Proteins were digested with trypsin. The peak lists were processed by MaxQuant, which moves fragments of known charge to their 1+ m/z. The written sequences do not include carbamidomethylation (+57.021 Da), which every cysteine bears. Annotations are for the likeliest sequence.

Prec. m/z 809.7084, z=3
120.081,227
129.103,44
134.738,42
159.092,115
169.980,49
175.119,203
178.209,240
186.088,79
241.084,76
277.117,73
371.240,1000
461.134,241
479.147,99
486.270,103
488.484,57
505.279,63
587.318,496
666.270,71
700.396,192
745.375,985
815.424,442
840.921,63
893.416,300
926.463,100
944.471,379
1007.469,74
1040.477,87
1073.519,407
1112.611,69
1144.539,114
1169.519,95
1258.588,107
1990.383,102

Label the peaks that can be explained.
175.119 is y1 +R | 371.240 is y3 +PV | 486.270 is y4 +D | 587.318 is y5 +T | 700.396 is y6 +L | 815.424 is y7 +D | 944.471 is y8 +E | 1073.519 is y9 +E | 1144.539 is y10 +A | 1258.588 is y11 +N | 505.279 is b5 | 893.416 is b8 +N(deam)SW | 1040.477 is b9 +F | 1169.519 is b10 +E | 926.463 is y8-H2O | 186.088 is int. NA | 277.117 is int. FE | 120.081 is imm F | 159.092 is imm W

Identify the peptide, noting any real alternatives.
1. KASAFN(deam)SWFENAEEDLTDPVR	good, 95%

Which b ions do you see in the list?
b5, b8, b9 and b10.

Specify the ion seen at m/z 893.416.
m/z 893.416: b8, the first 8 residues (KASAFNSW), charge 1+.

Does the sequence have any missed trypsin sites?
The count is 1, after K1.